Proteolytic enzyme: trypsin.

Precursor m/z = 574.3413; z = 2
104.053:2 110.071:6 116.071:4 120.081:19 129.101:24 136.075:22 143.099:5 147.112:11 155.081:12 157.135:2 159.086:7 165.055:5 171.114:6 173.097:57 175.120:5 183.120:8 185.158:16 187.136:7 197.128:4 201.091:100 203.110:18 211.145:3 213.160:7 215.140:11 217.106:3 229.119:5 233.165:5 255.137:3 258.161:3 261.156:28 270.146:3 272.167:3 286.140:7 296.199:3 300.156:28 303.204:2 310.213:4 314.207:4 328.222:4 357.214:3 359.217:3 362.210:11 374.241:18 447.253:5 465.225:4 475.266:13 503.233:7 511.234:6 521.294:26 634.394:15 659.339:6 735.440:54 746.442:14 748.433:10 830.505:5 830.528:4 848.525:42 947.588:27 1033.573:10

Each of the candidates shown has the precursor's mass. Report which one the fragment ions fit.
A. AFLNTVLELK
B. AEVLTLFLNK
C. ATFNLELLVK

It's B: AEVLTLFLNK. The b and y ions that match come to 1 for A, 8 for B and 1 for C.

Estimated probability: 99%
Matched peaks: y1 at 147.112 | y2 at 261.156 | y3 at 374.241 | y5 at 634.394 | y6 at 735.440 | y7 at 848.525 | y8 at 947.588 | b3 at 300.156 | y1-H2O at 129.101 | y3-NH3 at 357.214 | y6-H2O²⁺ at 359.217 | y7-H2O at 830.505 | internal VLT-H2O at 296.199 | internal LTL-H2O at 310.213 | internal VLT at 314.207 | internal LTL at 328.222 | internal TLF at 362.210 | imm F at 120.081